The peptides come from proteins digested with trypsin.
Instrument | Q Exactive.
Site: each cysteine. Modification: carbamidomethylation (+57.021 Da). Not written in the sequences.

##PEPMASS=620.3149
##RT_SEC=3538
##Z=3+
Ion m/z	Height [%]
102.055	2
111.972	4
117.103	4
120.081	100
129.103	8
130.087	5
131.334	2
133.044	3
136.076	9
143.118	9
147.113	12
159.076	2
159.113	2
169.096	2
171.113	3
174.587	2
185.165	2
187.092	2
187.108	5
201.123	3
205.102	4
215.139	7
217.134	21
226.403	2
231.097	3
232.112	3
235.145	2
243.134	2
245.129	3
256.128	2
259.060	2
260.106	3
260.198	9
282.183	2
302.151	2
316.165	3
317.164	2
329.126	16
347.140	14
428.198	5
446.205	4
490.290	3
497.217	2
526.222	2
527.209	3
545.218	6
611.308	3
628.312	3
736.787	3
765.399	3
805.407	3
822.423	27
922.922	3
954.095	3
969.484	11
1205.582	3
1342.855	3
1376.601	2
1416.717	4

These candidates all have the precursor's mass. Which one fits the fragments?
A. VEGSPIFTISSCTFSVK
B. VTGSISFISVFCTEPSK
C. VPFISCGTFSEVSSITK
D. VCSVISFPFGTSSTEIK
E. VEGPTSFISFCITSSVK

(D)

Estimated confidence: very strong, 99%
Ion assignments:
- 147.113: y1
- 260.198: y2
- 490.290: y4
- 765.399: y7
- 822.423: y8
- 969.484: y9
- 260.106: b2
- 347.140: b3
- 446.205: b4
- 129.103: y1-H2O
- 130.087: y1-NH3
- 805.407: y8-NH3
- 329.126: b3-H2O
- 428.198: b4-H2O
- 628.312: b6-H2O
- 232.112: a2
- 159.076: int GT
- 159.113: int SV-CO
- 169.096: int SV-H2O
- 187.108: int SV
- 201.123: int IS
- 215.139: int EI-CO
- 217.134: int FP-CO
- 231.097: int TE
- 243.134: int EI
- 245.129: int FP
- 302.151: int PFG
- 102.055: imm. E
- 120.081: imm. F
- 133.044: imm. C(cam)